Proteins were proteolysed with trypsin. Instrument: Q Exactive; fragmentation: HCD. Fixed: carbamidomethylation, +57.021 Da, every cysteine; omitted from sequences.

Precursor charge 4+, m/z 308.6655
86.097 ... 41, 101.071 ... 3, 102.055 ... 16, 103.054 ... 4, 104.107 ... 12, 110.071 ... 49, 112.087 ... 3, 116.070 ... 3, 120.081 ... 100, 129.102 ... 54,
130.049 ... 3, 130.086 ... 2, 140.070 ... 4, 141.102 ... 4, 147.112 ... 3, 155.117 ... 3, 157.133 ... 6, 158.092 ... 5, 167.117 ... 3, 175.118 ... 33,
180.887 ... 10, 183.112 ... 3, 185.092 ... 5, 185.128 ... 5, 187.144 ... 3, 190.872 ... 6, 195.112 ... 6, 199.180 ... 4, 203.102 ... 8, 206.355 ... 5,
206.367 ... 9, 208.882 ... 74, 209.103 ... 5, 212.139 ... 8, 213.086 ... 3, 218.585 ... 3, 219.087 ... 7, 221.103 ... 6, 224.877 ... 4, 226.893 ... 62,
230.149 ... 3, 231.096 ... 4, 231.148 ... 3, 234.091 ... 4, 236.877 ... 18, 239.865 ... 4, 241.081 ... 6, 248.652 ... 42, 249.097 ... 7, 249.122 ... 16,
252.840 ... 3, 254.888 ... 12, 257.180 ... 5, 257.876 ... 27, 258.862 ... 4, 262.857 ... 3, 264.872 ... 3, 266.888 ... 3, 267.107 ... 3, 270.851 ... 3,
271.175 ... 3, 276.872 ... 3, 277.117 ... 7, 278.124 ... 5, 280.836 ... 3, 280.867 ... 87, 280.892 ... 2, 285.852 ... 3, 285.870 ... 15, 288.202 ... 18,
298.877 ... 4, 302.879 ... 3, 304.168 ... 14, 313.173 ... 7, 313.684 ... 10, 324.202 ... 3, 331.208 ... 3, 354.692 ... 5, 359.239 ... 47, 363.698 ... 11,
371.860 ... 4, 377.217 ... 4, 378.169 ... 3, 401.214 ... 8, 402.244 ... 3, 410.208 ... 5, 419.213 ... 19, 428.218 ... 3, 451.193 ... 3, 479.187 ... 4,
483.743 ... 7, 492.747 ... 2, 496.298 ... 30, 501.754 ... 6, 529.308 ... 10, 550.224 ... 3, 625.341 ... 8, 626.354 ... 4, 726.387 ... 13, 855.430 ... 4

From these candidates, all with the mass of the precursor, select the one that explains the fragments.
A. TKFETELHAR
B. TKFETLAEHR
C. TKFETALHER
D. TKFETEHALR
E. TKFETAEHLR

Best fit: D
Series b and y, matched ions: 12 for A, 10 for B, 10 for C, 14 for D and 11 for E.

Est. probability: 99%
Peak identities:
| m/z | ion |
|---|---|
| 175.118 | y1 |
| 288.202 | y2 |
| 359.239 | y3 |
| 496.298 | y4 |
| 248.652 | y4(2+) |
| 625.341 | y5 |
| 313.173 | y5(2+) |
| 726.387 | y6 |
| 363.698 | y6(2+) |
| 855.430 | y7 |
| 428.218 | y7(2+) |
| 501.754 | y8(2+) |
| 230.149 | b2 |
| 377.217 | b3 |
| 158.092 | y1-17 |
| 271.175 | y2-17 |
| 354.692 | y6-18(2+) |
| 419.213 | y7-18(2+) |
| 492.747 | y8-18(2+) |
| 212.139 | b2-18 |
| 157.133 | AL-28 internal |
| 185.128 | AL internal |
| 203.102 | ET-28 internal |
| 209.103 | HA internal |
| 213.086 | ET-18 internal |
| 231.096 | ET internal |
| 249.097 | EH-18 internal |
| 249.122 | FE-28 internal |
| 267.107 | EH internal |
| 277.117 | FE internal |
| 86.097 | Imm-L/I |
| 102.055 | Imm-E |
| 110.071 | Imm-H |
| 112.087 | Imm-R-17 |
| 120.081 | Imm-F |